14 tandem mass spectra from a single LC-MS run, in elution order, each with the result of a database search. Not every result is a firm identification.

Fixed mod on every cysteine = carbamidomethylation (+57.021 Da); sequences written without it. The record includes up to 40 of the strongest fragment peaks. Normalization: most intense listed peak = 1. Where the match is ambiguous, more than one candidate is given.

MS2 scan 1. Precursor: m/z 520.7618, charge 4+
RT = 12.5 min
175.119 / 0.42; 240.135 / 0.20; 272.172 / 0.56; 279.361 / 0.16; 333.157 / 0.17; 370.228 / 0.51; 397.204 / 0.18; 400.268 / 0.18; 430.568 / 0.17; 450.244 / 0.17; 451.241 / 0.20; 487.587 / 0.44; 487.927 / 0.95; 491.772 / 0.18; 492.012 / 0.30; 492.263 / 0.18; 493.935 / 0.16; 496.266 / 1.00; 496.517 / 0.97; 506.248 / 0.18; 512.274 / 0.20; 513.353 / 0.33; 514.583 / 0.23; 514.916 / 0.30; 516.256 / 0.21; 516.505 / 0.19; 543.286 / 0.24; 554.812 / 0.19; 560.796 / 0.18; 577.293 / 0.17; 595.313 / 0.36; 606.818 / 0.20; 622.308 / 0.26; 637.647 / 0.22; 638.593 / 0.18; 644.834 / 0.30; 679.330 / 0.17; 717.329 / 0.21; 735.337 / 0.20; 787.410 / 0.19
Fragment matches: 175.119 -> y(1) | 272.172 -> y(2) | 370.228 -> y(6) 2+ | 400.268 -> y(3) | 496.266 -> p-H3PO4 4+ | 496.517 -> p-H3PO4 4+ isotope | 513.353 -> y(4) | 516.256 -> p-H2O 4+ | 516.505 -> p-NH3 4+ | 554.812 -> y(10)-H3PO4 2+ | 622.308 -> b(12)-H3PO4 2+ | 787.410 -> b(7)
Assignment: LRQQSSSSKGDS[+79.9663]PELKPR
Estimated confidence: 85%
Next best: none
Mods: phosphorylation on S12; From protein: Disabled homolog 2-interacting protein (Dab2ip, Q3UHC7); Protein positions: 967-984

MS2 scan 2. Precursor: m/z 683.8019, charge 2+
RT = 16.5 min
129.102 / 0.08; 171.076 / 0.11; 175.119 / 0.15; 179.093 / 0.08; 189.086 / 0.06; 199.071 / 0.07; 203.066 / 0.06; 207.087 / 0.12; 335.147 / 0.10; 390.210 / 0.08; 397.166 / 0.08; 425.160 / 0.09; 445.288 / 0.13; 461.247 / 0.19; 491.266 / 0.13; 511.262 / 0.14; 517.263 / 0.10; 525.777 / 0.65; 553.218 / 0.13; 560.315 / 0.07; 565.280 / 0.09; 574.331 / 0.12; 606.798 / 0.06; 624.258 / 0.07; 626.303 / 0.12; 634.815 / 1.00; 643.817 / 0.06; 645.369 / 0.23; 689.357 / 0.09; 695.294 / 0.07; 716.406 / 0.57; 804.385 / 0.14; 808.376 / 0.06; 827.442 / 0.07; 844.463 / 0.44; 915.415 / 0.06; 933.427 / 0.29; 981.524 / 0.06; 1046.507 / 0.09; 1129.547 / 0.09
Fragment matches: 175.119 -> y(1) | 390.210 -> y(3) | 425.160 -> b(4)-H3PO4 | 461.247 -> y(4) | 491.266 -> y(9) 2+ | 525.777 -> y(10)-H3PO4 2+ | 553.218 -> b(5)-H3PO4 | 574.331 -> y(5) | 624.258 -> b(6)-H3PO4 | 634.815 -> p-H3PO4 2+ | 645.369 -> y(6) | 695.294 -> b(7)-H3PO4 | 716.406 -> y(7) | 808.376 -> b(8)-H3PO4 | 827.442 -> y(8)-NH3 | 844.463 -> y(8) | 981.524 -> y(9)
Assignment: SMS[+79.9663]HQAAIASQR
Estimated confidence: 90%
Next best: S[+79.9663]MSHQAAIASQR [10%]
Mods: phosphorylation on S3; From protein: Vacuolar protein sorting-associated protein 26B (Vps26b, Q8C0E2); Protein positions: 302-313

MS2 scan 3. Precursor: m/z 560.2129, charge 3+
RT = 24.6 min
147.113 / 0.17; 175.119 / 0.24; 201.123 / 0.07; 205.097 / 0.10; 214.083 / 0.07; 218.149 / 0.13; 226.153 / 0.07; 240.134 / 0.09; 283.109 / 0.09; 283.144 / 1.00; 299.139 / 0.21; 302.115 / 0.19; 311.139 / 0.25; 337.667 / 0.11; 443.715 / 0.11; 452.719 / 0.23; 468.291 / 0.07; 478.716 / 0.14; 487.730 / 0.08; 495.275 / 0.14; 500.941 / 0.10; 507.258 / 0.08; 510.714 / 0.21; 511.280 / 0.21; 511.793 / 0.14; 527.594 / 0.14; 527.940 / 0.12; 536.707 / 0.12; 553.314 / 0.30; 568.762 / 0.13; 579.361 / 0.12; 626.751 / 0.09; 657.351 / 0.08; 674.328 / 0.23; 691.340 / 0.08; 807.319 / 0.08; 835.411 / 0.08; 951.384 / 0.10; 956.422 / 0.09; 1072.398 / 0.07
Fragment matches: 147.113 -> y(1) | 201.123 -> y(2)-NH3 | 218.149 -> y(2) | 283.144 -> a(2) | 311.139 -> b(2) | 510.714 -> y(10)-H3PO4 2+ | 553.314 -> y(5) | 951.384 -> y(9)
Assignment: FYYSS[+79.9663]GSSS[+79.9663]PTHAK
Estimated confidence: 25%
Next best: FYYSS[+79.9663]GS[+79.9663]SSPTHAK [10%]; FYYSSGS[+79.9663]SS[+79.9663]PTHAK [10%]; FYYSSGSS[+79.9663]S[+79.9663]PTHAK [10%]

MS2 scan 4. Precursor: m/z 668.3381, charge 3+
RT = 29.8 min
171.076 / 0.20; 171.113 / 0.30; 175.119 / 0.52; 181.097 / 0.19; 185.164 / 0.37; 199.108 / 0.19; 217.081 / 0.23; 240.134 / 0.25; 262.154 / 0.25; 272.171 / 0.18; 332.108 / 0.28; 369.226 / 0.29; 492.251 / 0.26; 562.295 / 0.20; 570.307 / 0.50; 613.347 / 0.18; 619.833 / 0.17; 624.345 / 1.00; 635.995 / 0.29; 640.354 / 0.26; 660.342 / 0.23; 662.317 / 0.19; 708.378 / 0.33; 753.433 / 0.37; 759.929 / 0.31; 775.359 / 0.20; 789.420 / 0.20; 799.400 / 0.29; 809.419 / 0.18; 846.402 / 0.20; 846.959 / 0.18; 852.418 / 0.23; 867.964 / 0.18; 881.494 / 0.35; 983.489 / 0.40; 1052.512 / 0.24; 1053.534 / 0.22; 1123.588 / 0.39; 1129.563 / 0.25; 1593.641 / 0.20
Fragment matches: 171.113 -> b(2) | 175.119 -> y(1) | 492.251 -> y(9) 2+ | 613.347 -> y(5) | 759.929 -> y(14)-H3PO4 2+ | 799.400 -> y(7) | 852.418 -> y(15) 2+ | 867.964 -> y(16)-H3PO4 2+ | 983.489 -> y(9) | 1052.512 -> y(10)-H3PO4
Assignment: GLESPLKKS[+79.9663]PSADSIHTR
Estimated confidence: 90%
Next best: none
Mods: phosphorylation on S9; From protein: Phosphatidylinositide phosphatase SAC2 (Inpp5f, Q8CDA1); Protein positions: 933-950

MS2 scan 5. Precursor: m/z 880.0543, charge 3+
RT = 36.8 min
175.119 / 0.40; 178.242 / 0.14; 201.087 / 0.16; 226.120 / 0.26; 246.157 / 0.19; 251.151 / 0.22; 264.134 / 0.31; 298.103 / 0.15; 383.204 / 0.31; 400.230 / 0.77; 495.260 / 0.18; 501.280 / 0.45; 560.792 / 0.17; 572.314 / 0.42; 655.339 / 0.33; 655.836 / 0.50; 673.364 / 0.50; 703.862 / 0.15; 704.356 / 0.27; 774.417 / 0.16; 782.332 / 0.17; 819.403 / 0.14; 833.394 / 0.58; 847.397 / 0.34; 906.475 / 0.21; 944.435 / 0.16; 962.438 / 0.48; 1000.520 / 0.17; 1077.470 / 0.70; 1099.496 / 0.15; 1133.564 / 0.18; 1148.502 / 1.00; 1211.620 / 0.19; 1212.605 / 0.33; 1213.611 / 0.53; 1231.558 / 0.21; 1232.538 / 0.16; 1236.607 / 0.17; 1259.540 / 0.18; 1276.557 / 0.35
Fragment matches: 175.119 -> y(1) | 226.120 -> int. PQ | 383.204 -> y(3)-NH3 | 400.230 -> y(3) | 501.280 -> y(4) | 572.314 -> y(5) | 673.364 -> y(6) | 819.403 -> b(9)-H3PO4 | 833.394 -> y(7) | 847.397 -> p-H3PO4 3+ | 944.435 -> y(8)-H2O | 962.438 -> y(8) | 1077.470 -> y(9) | 1099.496 -> b(11)-H2O | 1133.564 -> b(12)-H3PO4 | 1148.502 -> y(10) | 1231.558 -> b(12) | 1232.538 -> b(23) 2+ | 1259.540 -> y(11)-NH3 | 1276.557 -> y(11)
Assignment: SGT[+79.9663]PPRPGSVTNMQADECTATPQR
Estimated confidence: 75%
Next best: S[+79.9663]GTPPRPGSVTNMQADECTATPQR [10%]; SGTPPRPGS[+79.9663]VTNMQADECTATPQR [10%]
From protein: Serine/arginine repetitive matrix protein 2 (Srrm2, Q8BTI8); Protein positions: 821-844

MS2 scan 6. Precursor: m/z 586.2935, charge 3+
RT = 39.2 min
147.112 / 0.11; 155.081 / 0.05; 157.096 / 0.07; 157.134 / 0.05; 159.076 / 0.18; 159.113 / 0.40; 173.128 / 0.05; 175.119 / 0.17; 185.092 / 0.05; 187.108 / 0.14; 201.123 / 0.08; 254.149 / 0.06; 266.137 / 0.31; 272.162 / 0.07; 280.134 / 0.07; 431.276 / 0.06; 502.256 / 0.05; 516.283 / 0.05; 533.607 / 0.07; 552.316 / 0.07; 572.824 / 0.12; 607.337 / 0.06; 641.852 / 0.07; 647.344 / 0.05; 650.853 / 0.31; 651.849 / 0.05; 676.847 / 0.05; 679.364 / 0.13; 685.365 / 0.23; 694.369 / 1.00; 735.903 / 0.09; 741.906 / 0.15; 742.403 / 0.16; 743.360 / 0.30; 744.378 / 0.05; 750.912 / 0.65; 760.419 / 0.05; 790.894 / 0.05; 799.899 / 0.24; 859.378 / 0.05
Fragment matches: 159.076 -> b(2) | 173.128 -> int. LS-CO | 175.119 -> y(1) | 201.123 -> int. LS | 254.149 -> b(3)-H2O | 272.162 -> b(3) | 431.276 -> y(4) | 516.283 -> y(9) 2+ | 572.824 -> y(10) 2+ | 607.337 -> y(11)-H3PO4 2+ | 647.344 -> y(6) | 650.853 -> y(12)-H3PO4 2+ | 694.369 -> y(13)-H3PO4 2+ | 743.360 -> y(13) 2+ | 750.912 -> y(14)-H3PO4 2+ | 760.419 -> y(7) | 790.894 -> y(14)-H2O 2+ | 799.899 -> y(14) 2+
Assignment: SALSSS[+79.9663]LRDLSEAGKR
Estimated confidence: 95%
Next best: none
Mods: phosphorylation on S6; From protein: IQ motif and SEC7 domain-containing protein 1 (Iqsec1, Q8R0S2); Protein positions: 918-933

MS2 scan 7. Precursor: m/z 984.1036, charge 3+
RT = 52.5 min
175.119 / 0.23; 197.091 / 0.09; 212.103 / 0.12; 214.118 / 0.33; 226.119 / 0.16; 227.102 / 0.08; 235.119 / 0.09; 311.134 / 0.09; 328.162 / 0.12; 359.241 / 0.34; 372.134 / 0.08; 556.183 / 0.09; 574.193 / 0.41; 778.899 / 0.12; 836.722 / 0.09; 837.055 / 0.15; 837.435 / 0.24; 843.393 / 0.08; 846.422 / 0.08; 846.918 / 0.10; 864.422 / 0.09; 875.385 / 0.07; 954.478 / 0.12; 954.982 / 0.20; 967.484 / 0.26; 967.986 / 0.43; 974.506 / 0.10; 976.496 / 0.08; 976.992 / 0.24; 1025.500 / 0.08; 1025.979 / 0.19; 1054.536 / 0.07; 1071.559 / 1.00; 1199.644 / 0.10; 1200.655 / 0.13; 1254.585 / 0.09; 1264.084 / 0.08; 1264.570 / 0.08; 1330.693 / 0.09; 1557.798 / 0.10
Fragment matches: 175.119 -> y(1) | 197.091 -> b(2)-NH3 | 212.103 -> int. NP | 214.118 -> b(2) | 226.119 -> int. PQ | 227.102 -> int. PE | 235.119 -> int. PH | 311.134 -> b(3)-NH3 | 328.162 -> b(3) | 359.241 -> y(3) | 372.134 -> int. PGGC | 574.193 -> int. PGGCSD | 778.899 -> y(13) 2+ | 974.506 -> y(8) | 976.496 -> y(17)-H3PO4 2+ | 1054.536 -> y(9)-NH3 | 1071.559 -> y(9) | 1199.644 -> y(10) | 1200.655 -> y(10) isotope | 1330.693 -> y(11)
Assignment: VNNPGGCSDPQTS[+79.9663]PEMKPHSYLDAIR
Estimated confidence: 75%
Next best: VNNPGGCSDPQT[+79.9663]SPEMKPHSYLDAIR [10%]
From protein: E3 ubiquitin-protein ligase makorin-2 (Mkrn2, Q9ERV1); Protein positions: 127-152

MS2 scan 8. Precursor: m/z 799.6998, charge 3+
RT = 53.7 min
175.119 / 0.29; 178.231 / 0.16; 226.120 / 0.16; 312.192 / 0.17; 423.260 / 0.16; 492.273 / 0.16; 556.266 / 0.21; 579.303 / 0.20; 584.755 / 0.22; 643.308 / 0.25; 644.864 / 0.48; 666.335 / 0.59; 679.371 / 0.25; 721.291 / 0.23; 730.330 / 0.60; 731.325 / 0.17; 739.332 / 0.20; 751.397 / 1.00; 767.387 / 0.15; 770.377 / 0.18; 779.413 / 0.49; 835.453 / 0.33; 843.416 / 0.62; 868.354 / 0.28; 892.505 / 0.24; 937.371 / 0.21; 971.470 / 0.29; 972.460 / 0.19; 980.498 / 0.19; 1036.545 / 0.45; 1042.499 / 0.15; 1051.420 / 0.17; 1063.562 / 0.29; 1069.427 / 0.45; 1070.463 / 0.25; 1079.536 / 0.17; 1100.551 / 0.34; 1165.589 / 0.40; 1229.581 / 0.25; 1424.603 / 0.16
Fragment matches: 175.119 -> y(1) | 556.266 -> y(4) | 579.303 -> y(5)-CH4SO | 584.755 -> b(11) 2+ | 643.308 -> y(5) | 666.335 -> y(6)-CH4SO | 721.291 -> b(14) 2+ | 730.330 -> y(6) | 770.377 -> b(8)-H3PO4 | 779.413 -> y(7)-CH4SO | 843.416 -> y(7) | 868.354 -> b(8) | 892.505 -> y(8)-CH4SO | 937.371 -> b(9)-H2O | 1051.420 -> b(10)-H2O | 1069.427 -> b(10) | 1100.551 -> y(10) | 1165.589 -> y(11)-CH4SO | 1229.581 -> y(11)
Assignment: RSSAGS[+79.9663]LESNVEGSIISSPHM[+15.9949]R
Estimated confidence: 30%
Next best: RSS[+79.9663]AGSLESNVEGSIISSPHM[+15.9949]R [30%]; RS[+79.9663]SAGSLESNVEGSIISSPHM[+15.9949]R [30%]
From protein: IQ motif and Sec7 domain 1 (Iqsec1, E9PUA3); Protein positions: 922-943

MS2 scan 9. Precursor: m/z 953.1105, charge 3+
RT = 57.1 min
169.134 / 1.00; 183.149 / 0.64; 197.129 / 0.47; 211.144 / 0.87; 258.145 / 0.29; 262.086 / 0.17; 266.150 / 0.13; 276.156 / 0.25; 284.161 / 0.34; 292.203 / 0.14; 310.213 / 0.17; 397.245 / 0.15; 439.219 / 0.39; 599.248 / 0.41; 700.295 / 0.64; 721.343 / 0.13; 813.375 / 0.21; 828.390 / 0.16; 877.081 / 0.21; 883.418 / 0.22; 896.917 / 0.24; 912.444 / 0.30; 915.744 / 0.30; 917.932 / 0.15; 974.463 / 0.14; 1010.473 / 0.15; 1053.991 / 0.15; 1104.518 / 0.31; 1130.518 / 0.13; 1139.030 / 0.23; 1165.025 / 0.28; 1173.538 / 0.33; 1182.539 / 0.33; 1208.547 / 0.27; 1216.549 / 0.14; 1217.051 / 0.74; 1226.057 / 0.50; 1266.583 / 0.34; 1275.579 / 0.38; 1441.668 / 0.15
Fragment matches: 183.149 -> a(2) | 211.144 -> b(2) | 258.145 -> y(2)-H2O | 266.150 -> int. PVS-H2O | 276.156 -> y(2) | 284.161 -> int. PVS | 292.203 -> b(3)-H2O | 310.213 -> b(3) | 397.245 -> b(4) | 439.219 -> y(3) | 599.248 -> y(4) | 700.295 -> y(5) | 813.375 -> y(6) | 912.444 -> y(7)
Assignment: LPVSSSTS[+79.9663]NLHVDREQDVITCYEK
Estimated confidence: 30%
Next best: LPVSSS[+79.9663]TSNLHVDREQDVITCYEK [25%]; LPVSS[+79.9663]STSNLHVDREQDVITCYEK [15%]; LPVSSST[+79.9663]SNLHVDREQDVITCYEK [15%]
From protein: Tetratricopeptide repeat protein 7B (Ttc7b, E9Q6P5); Protein positions: 155-178

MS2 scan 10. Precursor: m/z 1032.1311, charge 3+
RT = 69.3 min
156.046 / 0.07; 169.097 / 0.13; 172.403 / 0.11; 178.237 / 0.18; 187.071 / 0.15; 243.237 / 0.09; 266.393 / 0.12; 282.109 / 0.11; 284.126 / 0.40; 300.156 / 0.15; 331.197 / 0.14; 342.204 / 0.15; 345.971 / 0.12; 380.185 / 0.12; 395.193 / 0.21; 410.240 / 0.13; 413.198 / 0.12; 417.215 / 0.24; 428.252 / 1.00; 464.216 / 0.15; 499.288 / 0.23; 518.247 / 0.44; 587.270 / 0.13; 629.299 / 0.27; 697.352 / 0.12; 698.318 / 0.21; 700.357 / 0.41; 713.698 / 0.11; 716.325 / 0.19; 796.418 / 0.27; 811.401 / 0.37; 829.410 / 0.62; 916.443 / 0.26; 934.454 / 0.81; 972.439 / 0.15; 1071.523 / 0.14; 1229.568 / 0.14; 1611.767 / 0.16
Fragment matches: 284.126 -> int. PGE | 331.197 -> y(3) | 342.204 -> b(3) | 395.193 -> int. EAPP | 410.240 -> y(4)-H2O | 428.252 -> y(4) | 499.288 -> y(5) | 796.418 -> y(8) | 972.439 -> b(9) | 1071.523 -> b(10) | 1229.568 -> y(13)-H3PO4 | 1611.767 -> y(17)-H3PO4
Assignment: LIDLEDSADVGEQPGEVGYSGS[+79.9663]PAEAPPSK
Estimated confidence: 60%
Next best: LIDLEDSADVGEQPGEVGYS[+79.9663]GSPAEAPPSK [30%]
From protein: RalBP1-associated Eps domain-containing protein 1 (Reps1, O54916); Protein positions: 371-400

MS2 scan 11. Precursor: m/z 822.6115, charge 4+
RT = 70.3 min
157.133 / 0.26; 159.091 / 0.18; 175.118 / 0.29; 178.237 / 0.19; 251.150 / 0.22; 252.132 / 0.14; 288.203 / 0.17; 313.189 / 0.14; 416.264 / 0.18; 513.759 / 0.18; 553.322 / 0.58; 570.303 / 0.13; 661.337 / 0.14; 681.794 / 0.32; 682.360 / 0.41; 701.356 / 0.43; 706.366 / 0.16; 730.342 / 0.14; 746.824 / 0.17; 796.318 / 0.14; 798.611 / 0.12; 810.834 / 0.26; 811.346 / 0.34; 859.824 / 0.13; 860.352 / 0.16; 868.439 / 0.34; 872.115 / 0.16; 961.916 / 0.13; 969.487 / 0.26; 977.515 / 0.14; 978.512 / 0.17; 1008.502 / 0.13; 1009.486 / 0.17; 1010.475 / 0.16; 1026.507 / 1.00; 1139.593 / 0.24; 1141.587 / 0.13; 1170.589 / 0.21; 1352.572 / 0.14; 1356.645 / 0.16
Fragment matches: 157.133 -> a(2) | 159.091 -> W immonium | 175.118 -> y(1) | 288.203 -> y(2) | 313.189 -> b(3) | 416.264 -> y(3) | 513.759 -> y(8) 2+ | 553.322 -> y(4) | 570.303 -> y(9) 2+ | 681.794 -> b(12)-H3PO4 2+ | 682.360 -> y(5) | 706.366 -> b(6) | 810.834 -> b(14)-H3PO4 2+ | 859.824 -> b(14) 2+ | 868.439 -> y(6) | 969.487 -> y(7) | 1008.502 -> y(8)-H2O | 1009.486 -> y(8)-NH3 | 1026.507 -> y(8) | 1139.593 -> y(9)
Assignment: ALQQHQHGYDS[+79.9663]DEEVDSELGTWEHQLR
Estimated confidence: 98%
Next best: none
Mods: phosphorylation on S11; From protein: SURP and G-patch domain-containing protein 1 (Sugp1, Q8CH02); Protein positions: 473-499

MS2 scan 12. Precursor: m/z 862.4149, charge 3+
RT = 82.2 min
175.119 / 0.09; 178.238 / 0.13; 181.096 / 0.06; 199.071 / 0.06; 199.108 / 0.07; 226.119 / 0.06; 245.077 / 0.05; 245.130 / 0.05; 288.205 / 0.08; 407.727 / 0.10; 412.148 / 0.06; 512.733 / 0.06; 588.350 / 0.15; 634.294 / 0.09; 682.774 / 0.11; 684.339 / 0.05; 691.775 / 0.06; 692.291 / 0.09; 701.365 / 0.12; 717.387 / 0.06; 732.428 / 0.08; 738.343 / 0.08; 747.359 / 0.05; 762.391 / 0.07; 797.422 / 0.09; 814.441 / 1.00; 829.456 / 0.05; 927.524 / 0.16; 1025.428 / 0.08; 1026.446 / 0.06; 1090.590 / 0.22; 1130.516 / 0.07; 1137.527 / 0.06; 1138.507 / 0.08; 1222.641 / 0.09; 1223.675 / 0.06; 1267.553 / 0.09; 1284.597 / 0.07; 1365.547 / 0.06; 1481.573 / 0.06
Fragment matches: 288.205 -> y(2) | 407.727 -> y(7) 2+ | 588.350 -> y(5) | 682.774 -> b(12)-H2O 2+ | 691.775 -> b(12) 2+ | 717.387 -> y(6) | 797.422 -> y(7)-NH3 | 814.441 -> y(7) | 927.524 -> y(8) | 1026.446 -> b(18)-NH3 2+ | 1090.590 -> y(9) | 1284.597 -> b(12)-H3PO4 | 1365.547 -> b(12)-NH3
Assignment: QNS[+79.9663]ATERADSIEIYIPEAQTRL
Estimated confidence: 40%
Next best: QNSATERADS[+79.9663]IEIYIPEAQTRL [30%]; QNSAT[+79.9663]ERADSIEIYIPEAQTRL [15%]
From protein: Disks large-associated protein 2 (Dlgap2, Q8BJ42); Protein positions: 1038-1059

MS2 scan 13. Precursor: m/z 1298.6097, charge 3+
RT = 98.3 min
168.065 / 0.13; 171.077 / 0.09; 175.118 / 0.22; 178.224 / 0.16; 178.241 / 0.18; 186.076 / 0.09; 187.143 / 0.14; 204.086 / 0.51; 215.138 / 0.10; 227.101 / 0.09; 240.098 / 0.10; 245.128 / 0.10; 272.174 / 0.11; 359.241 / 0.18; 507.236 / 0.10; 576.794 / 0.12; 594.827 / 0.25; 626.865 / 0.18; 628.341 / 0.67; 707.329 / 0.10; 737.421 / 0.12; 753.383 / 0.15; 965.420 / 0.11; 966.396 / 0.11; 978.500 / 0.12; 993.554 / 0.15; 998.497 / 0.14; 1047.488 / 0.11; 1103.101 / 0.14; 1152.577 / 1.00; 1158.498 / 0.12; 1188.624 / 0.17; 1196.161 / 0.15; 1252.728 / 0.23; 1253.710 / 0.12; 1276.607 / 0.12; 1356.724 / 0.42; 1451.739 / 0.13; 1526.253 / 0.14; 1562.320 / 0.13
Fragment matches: 175.118 -> y(1) | 187.143 -> a(2) | 215.138 -> b(2) | 359.241 -> y(3) | 507.236 -> b(4) | 576.794 -> y(11) 2+ | 628.341 -> y(6) | 707.329 -> b(6) | 965.420 -> b(8) | 998.497 -> y(9) | 1152.577 -> y(11) | 1451.739 -> y(14)
Assignment: TLYEEAEEASDISQQVANLAIS[+79.9663]PTTPGPSWPGDALR
Estimated confidence: 65%
Next best: TLYEEAEEAS[+79.9663]DISQQVANLAISPTTPGPSWPGDALR [15%]; TLYEEAEEASDIS[+79.9663]QQVANLAISPTTPGPSWPGDALR [5%]
From protein: Neurochondrin (Ncdn, Q9Z0E0); Protein positions: 427-462

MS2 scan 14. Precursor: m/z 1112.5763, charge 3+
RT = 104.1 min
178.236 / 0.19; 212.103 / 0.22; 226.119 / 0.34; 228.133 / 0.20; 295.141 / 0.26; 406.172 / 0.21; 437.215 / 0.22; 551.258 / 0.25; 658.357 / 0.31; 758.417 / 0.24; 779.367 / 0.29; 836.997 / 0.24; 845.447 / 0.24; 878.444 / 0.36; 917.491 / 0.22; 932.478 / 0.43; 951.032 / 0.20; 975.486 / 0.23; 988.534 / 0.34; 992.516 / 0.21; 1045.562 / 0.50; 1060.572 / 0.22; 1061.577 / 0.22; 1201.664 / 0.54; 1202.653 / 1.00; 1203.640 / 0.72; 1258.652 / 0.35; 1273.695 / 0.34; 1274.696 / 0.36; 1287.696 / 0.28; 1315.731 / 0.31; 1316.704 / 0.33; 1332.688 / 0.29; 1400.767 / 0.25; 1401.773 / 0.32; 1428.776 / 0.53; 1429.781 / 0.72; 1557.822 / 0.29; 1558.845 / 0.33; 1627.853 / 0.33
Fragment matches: 658.357 -> b(13) 2+ | 917.491 -> y(9) | 975.486 -> b(10) | 988.534 -> y(10) | 1202.653 -> y(12) | 1273.695 -> y(13) | 1274.696 -> y(13) isotope | 1332.688 -> b(26)-H3PO4 2+ | 1428.776 -> b(14) | 1429.781 -> b(14) isotope | 1557.822 -> b(15)
Assignment: RLSNVSSSGSINLLES[+79.9663]PQLATLAEDVTAALAK
Estimated confidence: 90%
Next best: none
Mods: phosphorylation on S16; From protein: Microtubule-associated protein 2 (Map2, P20357); Protein positions: 1794-1825

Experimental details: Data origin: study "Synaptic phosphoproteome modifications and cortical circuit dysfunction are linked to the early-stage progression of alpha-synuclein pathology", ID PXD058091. The sample was prepared from Mus musculus. The sample: strain: C57; material: sensorimotor cortex homogenate; treatment: monomeric alpha-synuclein (control); time: 3 months post-injection; extract: phosphopeptide enrichment (PolyMAC). Proteins were subjected to digestion with trypsin. Acquired on Orbitrap Fusion Lumos with HCD.